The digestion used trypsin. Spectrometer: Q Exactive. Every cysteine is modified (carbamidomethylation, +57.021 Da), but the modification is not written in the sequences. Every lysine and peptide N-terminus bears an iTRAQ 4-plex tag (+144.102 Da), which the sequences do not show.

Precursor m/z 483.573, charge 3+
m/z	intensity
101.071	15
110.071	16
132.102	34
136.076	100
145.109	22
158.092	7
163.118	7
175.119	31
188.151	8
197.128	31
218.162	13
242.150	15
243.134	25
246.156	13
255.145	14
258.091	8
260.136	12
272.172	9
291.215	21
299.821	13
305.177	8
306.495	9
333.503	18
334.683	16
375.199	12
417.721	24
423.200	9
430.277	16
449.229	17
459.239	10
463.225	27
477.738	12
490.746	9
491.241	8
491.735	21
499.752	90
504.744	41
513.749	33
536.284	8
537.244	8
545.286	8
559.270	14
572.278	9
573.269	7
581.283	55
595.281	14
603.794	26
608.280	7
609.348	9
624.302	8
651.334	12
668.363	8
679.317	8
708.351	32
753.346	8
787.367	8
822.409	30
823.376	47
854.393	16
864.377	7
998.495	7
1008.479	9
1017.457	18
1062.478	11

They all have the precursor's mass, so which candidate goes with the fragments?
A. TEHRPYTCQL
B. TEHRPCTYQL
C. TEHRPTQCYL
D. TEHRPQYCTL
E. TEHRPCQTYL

B
Matched b and y ions stand at 6 for A, 8 for B, 5 for C, 5 for D and 6 for E.

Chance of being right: 99%
Matched peaks: 101.071 [Imm-Q] | 110.071 [Imm-H] | 132.102 [y_1] | 136.076 [Imm-Y] | 145.109 [cleaved tag] | 218.162 [a_1] | 242.150 [y_2-H2O] | 243.134 [y_2-NH3] | 246.156 [b_1] | 334.683 [b_4++] | 375.199 [b_2] | 463.225 [b_6++] | 504.744 [b_7-H2O++] | 513.749 [b_7++] | 595.281 [b_8++] | 651.334 [b_4-NH3] | 668.363 [b_4] | 1008.479 [b_7-H2O]